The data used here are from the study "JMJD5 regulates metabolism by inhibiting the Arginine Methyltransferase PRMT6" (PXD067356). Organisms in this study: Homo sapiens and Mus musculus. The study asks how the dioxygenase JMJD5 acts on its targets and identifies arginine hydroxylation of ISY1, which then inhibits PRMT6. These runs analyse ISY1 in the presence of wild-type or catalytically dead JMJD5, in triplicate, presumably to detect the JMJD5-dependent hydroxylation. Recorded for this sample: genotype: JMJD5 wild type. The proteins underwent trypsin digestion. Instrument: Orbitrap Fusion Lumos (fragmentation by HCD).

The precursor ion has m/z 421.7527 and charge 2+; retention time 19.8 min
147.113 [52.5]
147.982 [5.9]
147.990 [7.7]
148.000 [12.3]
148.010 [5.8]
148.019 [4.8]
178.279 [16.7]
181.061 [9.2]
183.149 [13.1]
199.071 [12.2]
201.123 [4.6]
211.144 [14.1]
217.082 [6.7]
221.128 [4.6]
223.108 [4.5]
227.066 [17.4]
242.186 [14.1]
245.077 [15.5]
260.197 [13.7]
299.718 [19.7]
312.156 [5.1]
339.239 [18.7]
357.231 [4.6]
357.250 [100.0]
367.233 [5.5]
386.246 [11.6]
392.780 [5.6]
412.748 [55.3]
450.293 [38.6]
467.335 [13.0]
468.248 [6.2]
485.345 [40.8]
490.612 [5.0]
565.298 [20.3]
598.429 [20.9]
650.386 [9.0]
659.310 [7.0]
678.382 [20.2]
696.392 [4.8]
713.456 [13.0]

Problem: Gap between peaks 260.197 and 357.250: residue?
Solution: The difference is 97.053, which corresponds to proline (P), residue mass 97.053.

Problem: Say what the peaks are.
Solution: 147.113 = y1 | 260.197 = y2 | 357.250 = y3 | 485.345 = y4 | 598.429 = y5 | 299.718 = y5^2+ | 713.456 = y6 | 357.231 = y6^2+ | 245.077 = b2 | 696.392 = b6 | 242.186 = y2-H2O | 339.239 = y3-H2O | 467.335 = y4-H2O | 227.066 = b2-H2O | 468.248 = b4-H2O | 565.298 = b5-H2O | 678.382 = b6-H2O | 217.082 = a2 | 412.748 = p-H2O^2+ | 183.149 = internal PL-CO | 211.144 = internal PL

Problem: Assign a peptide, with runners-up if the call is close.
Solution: EDIKPLK
Estimated confidence: secure
Competing matches: none